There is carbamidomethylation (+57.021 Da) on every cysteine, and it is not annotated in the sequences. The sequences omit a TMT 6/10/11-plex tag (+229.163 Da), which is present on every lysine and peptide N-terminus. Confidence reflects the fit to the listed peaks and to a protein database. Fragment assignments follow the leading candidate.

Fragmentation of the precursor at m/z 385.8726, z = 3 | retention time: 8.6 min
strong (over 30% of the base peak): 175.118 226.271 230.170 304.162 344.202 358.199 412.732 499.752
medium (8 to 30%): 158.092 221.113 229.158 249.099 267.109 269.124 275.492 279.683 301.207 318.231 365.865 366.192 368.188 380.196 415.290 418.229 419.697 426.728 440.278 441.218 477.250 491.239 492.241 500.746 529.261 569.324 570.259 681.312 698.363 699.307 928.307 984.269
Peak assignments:
m/z 175.118: y1
m/z 358.199: b4 2+
m/z 304.162: y2
m/z 230.170: whole tag
m/z 301.207: b1
m/z 426.728: b5 2+
m/z 441.218: y3
m/z 569.324: b3-NH3
m/z 158.092: y1-NH3
m/z 380.196: parent-NH3 3+
m/z 570.259: y4
m/z 229.158: b2 2+
m/z 267.109: int(EH)
m/z 698.363: b4-NH3
m/z 440.278: b2-NH3
m/z 699.307: y5
m/z 221.113: y3 2+
m/z 419.697: y6-NH3 2+
m/z 249.099: int(EH-H2O)
ID: AREEHER
Chance of being right: 99%
Elemental formula: C44[13C]4H79N16[15N]O16
Backbone bonds with an ion: 6 of 6
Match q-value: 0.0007
From protein: Hsc70-interacting protein (ST13, P50502)
Location: 257-263
Organism: Homo sapiens
Order taken from the database: none

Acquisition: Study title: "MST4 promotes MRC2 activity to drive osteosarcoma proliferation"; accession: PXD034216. The sample under study is from Homo sapiens. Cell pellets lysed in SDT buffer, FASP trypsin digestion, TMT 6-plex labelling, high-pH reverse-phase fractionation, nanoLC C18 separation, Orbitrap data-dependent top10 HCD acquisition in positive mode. Conditions of this sample: strain: SaOS-2; material: osteosarcoma cells; tmt mix: MST4 overexpression and empty vector control, three replicates each. Digestion enzyme: trypsin. Which instrument and fragmentation? Orbitrap Fusion and HCD.